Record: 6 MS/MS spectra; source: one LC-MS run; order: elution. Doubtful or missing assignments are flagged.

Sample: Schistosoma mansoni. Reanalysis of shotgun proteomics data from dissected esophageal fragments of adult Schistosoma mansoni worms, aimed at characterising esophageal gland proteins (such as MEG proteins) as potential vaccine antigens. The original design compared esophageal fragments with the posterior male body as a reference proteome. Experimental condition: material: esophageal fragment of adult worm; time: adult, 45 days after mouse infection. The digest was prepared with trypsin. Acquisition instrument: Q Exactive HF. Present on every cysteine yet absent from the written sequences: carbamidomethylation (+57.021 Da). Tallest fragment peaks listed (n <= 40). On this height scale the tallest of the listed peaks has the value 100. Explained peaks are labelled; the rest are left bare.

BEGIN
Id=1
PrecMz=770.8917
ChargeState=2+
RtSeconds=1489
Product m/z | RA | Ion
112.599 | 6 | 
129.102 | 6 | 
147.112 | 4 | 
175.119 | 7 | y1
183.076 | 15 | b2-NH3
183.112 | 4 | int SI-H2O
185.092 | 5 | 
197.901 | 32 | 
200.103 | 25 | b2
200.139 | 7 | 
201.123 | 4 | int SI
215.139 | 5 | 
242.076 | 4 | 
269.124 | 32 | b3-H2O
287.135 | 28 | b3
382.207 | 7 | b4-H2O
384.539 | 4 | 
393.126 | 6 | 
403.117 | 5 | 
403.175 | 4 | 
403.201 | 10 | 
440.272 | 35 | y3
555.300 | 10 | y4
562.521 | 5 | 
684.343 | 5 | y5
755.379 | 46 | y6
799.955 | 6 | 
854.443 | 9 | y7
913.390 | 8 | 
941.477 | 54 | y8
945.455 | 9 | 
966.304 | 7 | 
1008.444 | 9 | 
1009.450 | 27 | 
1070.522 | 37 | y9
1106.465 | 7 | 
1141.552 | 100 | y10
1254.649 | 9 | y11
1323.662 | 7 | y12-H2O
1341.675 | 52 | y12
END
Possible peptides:
1. AQSIAESVAEDHKR, almost certain, 99%
Mass error: +3.1 ppm

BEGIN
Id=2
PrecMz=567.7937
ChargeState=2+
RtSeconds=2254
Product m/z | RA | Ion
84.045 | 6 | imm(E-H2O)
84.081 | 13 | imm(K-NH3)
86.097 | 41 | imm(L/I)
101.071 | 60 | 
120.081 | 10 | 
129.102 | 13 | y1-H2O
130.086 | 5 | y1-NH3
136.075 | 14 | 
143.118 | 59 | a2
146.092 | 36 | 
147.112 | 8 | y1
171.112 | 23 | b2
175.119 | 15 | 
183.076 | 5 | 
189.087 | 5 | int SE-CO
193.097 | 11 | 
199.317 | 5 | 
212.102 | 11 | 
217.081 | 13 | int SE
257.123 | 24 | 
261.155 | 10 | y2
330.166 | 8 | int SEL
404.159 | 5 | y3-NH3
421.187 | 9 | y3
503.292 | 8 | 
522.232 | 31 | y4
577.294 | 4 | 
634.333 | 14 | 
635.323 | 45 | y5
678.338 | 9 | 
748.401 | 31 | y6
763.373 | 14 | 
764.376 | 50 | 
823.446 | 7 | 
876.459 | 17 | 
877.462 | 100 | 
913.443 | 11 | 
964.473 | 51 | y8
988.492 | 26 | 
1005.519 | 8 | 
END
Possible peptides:
1. AVSELLTCNK, almost certain, 99%
Mass error: -1.9 ppm

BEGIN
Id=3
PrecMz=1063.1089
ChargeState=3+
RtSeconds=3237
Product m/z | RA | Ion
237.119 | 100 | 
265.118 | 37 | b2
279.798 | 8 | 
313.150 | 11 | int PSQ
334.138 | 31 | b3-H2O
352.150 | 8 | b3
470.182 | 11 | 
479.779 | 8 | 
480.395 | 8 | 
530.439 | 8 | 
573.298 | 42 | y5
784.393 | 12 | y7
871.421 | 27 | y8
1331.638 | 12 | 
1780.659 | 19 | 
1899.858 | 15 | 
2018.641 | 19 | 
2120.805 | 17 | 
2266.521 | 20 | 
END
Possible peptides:
1. TYSFPEENPFKDDEEEDEDSPNPSQNK, about even, 60%
2. something unlisted, about even, 40%

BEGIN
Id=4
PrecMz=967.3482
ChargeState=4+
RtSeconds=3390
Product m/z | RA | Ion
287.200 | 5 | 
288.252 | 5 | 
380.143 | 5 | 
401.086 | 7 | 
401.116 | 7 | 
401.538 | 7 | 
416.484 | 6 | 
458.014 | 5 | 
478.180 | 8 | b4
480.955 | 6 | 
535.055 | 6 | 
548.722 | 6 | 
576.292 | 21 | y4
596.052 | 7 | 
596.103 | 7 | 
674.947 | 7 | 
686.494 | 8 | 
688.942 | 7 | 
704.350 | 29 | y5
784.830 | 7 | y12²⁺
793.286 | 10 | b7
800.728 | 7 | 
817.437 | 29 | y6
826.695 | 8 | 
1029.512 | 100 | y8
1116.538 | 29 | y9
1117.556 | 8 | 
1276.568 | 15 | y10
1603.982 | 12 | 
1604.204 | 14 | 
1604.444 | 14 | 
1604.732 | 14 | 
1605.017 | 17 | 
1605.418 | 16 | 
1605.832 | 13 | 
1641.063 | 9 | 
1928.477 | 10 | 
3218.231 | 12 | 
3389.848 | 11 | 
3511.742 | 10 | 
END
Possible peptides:
1. LCGM[Oxidation]EGEECM[Oxidation]DDFNCCEEYECSPDLQCQLR, highly likely, 90%
Mass error: -2.8 ppm

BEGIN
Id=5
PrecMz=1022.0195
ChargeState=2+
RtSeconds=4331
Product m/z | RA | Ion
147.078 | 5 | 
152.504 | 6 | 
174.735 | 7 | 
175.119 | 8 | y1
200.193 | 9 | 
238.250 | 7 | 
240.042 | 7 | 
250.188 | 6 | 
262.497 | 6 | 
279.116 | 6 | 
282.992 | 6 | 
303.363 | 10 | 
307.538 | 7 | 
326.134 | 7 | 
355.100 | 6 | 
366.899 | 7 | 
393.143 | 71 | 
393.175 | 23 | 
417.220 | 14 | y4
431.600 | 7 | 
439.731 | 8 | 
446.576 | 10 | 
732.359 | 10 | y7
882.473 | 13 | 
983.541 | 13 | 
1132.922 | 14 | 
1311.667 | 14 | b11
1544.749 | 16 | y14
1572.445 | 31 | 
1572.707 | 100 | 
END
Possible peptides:
1. KLEQDINELEVSLDGANR, about even, 60%
2. something unlisted, about even, 40%

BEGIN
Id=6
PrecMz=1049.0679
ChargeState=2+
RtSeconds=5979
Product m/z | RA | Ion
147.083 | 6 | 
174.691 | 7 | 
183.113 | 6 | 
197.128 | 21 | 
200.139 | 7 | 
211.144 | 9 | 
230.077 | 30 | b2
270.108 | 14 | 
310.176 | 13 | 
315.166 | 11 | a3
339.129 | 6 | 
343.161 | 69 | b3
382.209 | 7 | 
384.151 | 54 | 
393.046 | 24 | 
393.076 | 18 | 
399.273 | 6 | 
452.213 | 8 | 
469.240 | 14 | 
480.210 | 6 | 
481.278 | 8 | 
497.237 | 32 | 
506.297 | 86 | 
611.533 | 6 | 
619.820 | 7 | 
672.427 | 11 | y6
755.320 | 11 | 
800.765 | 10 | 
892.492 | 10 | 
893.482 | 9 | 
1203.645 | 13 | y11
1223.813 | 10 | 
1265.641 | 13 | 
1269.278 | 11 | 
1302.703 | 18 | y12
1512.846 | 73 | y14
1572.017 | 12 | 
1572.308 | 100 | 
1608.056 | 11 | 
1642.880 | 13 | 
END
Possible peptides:
1. NDILEPIVSTLDDLALEVK, highly likely, 90%
Mass error: -1.9 ppm